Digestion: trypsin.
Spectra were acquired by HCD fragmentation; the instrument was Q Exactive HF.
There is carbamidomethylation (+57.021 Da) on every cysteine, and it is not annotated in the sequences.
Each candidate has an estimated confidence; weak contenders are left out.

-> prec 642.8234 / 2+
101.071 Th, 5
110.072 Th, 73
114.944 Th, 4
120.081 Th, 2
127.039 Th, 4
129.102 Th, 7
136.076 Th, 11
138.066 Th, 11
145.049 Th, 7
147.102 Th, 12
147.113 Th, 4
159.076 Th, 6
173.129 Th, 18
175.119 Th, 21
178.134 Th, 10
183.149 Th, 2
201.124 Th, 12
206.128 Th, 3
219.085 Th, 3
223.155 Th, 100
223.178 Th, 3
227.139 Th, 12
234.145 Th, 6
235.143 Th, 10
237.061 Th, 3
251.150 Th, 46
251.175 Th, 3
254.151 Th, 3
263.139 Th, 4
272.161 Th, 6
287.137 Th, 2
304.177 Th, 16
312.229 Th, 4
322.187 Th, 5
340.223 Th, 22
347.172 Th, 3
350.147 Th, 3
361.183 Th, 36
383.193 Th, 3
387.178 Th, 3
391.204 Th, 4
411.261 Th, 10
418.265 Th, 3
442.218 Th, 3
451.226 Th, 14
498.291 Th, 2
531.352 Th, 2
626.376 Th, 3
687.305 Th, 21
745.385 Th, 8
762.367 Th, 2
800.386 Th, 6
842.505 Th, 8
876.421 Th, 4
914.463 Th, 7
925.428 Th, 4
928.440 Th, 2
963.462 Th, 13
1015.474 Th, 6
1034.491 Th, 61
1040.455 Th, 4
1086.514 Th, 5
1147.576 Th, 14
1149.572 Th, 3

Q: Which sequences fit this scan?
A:
  HIASMGLVDGER | 0.99

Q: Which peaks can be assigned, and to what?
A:
- y1, 175.119
- y3, 361.183
- y7, 745.385
- y8, 876.421
- y9, 963.462
- y10, 1034.491
- y11, 1147.576
- b2, 251.150
- b3, 322.187
- y2-NH3, 287.137
- b3-H2O, 304.177
- b4-H2O, 391.204
- a2, 223.155
- int(AS), 159.076
- int(IAS-H2O), 254.151
- int(IAS), 272.161
- H immonium, 110.072

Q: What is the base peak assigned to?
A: The signal at m/z 223.155 is annotated a2: the first 2 residues (HI), charge 1+, minus CO.